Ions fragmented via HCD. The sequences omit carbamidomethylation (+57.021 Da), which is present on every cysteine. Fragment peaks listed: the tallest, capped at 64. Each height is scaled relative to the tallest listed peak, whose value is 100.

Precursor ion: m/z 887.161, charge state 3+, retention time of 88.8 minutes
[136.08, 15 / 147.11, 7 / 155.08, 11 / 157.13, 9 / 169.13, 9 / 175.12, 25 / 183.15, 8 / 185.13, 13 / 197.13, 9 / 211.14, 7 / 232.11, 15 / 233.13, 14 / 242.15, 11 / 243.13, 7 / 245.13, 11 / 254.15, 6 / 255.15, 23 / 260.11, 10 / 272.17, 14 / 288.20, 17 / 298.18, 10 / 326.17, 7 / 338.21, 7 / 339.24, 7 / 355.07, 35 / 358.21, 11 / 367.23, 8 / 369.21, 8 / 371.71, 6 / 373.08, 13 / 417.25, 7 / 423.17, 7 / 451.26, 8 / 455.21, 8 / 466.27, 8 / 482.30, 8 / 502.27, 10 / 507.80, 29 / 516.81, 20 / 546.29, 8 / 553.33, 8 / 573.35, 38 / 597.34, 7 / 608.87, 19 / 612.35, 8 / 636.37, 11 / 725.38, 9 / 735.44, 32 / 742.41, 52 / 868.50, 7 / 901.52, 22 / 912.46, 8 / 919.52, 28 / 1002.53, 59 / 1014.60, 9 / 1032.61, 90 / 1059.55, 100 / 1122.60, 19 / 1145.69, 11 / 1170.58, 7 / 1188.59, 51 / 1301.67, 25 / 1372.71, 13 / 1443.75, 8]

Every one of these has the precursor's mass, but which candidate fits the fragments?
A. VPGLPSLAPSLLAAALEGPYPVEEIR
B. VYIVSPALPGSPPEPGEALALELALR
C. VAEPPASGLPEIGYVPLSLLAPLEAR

It is A, VPGLPSLAPSLLAAALEGPYPVEEIR.

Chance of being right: 99%
Fragment annotation:
175.12	y1 +R
288.20	y2 +I
417.25	y3 +E
546.29	y4 +E
742.41	y6 +PV
371.71	y6^2+
1002.53	y8 +PY
1059.55	y9 +G
1188.59	y10 +E
1301.67	y11 +L
1372.71	y12 +A
1443.75	y13 +A
197.13	b2 +VP
254.15	b3 +G
367.23	b4 +L
735.44	b8
919.52	b10 +PS
1032.61	b11 +L
1145.69	b12 +L
725.38	y6-17
1170.58	y10-18
901.52	b10-18
1014.60	b11-18
169.13	a2
339.24	a4
155.08	internal PG
157.13	internal LA-28
183.15	internal LP-28
185.13	internal LA
211.14	internal LP
243.13	internal LE
298.18	internal LPS
326.17	internal PVE
369.21	internal PSLA
455.21	internal PVEE
466.27	internal PSLAP
482.30	internal PSLLA
553.33	internal PSLLAA
136.08	immonium Y